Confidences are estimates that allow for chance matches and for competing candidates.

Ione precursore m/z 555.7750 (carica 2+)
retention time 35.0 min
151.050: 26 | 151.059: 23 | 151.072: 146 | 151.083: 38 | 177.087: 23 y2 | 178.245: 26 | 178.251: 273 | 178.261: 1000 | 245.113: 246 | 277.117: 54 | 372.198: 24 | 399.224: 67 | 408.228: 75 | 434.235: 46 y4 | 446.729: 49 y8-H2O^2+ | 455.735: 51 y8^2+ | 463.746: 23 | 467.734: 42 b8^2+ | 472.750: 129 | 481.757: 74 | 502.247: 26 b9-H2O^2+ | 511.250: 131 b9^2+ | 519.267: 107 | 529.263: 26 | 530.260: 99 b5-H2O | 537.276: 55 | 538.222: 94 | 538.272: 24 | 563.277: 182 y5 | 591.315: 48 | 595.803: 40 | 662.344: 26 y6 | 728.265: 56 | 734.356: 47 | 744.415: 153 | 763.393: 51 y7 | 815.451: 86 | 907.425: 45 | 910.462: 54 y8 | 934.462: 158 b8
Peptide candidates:
1) AEFTVETRSA (confident)
Share of listed intensity explained: 24%
Backbone bonds with an ion: 7 of 9
Protein match: Filamin-A (FLNA, P21333)
Organism: Homo sapiens
Order not shown by the fragments: A1-E2, T7-R8
Another precursor seems to contribute: SQRFPKAEF, charge 2, m/z 555.29; its peaks: 372.198 -> b3 | 519.267 -> b4 | 591.315 -> y5 | 744.415 -> b6 | 815.451 -> b7

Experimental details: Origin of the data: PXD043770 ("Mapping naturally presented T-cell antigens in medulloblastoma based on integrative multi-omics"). organism=Homo sapiens. Digestion protocol: none (no protease). The peptide ions were fragmented by CID; the mass spectrometer was Orbitrap Fusion Lumos.